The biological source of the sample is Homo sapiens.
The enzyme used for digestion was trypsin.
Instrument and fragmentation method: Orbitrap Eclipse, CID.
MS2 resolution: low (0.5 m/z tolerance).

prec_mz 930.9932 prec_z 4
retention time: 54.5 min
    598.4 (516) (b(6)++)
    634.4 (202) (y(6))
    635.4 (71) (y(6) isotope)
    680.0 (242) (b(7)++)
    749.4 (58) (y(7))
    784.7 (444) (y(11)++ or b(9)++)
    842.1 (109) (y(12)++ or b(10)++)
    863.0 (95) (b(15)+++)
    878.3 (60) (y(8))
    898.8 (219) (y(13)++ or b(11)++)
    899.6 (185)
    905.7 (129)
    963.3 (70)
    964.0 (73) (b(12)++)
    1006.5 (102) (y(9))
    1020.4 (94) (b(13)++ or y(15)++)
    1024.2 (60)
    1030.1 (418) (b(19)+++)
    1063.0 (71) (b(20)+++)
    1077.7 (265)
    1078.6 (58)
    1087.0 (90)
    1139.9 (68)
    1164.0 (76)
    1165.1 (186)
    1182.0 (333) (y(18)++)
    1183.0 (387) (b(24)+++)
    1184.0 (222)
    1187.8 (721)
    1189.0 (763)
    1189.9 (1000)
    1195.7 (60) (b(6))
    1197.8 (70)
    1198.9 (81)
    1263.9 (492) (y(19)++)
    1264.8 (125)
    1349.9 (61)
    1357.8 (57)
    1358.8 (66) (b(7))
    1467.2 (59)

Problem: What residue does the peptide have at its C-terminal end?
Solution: R = arginine.

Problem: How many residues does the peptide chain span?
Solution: 25 residues.

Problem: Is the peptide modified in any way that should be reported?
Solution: Yes - a TMTpro tag on the N-terminus, a TMTpro tag on K1 and a TMTpro tag on K15.

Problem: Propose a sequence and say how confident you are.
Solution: (+304.21)-K(+304.21)TGQGDYPLNNELDK(+304.21)EQEDVASTTR
ID confidence: 0.99